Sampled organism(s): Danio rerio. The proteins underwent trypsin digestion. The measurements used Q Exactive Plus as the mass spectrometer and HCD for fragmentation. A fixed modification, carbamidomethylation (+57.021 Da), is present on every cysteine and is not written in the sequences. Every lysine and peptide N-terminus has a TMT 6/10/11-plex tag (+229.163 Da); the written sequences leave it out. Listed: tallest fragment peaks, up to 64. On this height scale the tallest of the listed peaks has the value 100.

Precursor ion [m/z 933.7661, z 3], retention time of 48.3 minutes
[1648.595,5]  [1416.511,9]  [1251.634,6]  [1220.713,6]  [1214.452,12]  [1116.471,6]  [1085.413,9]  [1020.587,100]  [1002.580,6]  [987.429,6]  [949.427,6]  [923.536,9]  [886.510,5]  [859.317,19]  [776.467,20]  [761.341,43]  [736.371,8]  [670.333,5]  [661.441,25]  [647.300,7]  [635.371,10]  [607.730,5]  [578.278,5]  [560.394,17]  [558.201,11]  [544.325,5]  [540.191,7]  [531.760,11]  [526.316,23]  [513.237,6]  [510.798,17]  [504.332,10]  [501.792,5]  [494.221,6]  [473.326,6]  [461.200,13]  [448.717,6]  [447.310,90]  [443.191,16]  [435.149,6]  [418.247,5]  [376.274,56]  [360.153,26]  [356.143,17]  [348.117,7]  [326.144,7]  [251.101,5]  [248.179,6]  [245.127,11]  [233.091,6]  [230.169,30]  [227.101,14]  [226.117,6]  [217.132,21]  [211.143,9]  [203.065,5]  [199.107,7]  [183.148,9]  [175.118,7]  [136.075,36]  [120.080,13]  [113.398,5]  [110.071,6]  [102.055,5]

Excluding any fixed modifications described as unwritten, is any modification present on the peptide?
Yes. To be listed: phosphorylation on S4.

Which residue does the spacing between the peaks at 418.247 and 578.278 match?
The observed gap, 160.031, agrees with the residue mass of cysteine (C) with carbamidomethylation, 160.031.

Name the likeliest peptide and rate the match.
STCS(+79.97)NPEESDYSLPFDTIAK
Match probability: 0.99

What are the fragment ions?
1020.587 = y7 | 447.310 = y2 | 376.274 = y1 | 761.341 = b5-98 | 136.075 = imm(Y) | 230.169 = cleaved tag | 360.153 = PFD internal | 661.441 = y4 | 217.132 = PF-28 internal | 776.467 = y5 | 859.317 = b5 | 560.394 = y3 | 510.798 = y7(2+) | 356.143 = PEE internal | 227.101 = PE internal | 120.080 = imm(F) | 461.200 = PFDT internal | 1214.452 = b8 | 245.127 = PF internal | 558.201 = PEESD internal | 923.536 = y6 | 183.148 = LP-28 internal | 1085.413 = b7 | 211.143 = LP internal | 1416.511 = b10 | 647.300 = b4-98 | 199.107 = PE-28 internal | 1002.580 = y7-18 | 987.429 = b7-98 | 1116.471 = b8-98 | 1220.713 = y9 | 233.091 = YS-18 internal | 1648.595 = b12-18 | 251.101 = YS internal | 418.247 = b2 | 578.278 = b3 | 501.792 = y7-18(2+) | 203.065 = SD internal | 102.055 = imm(E)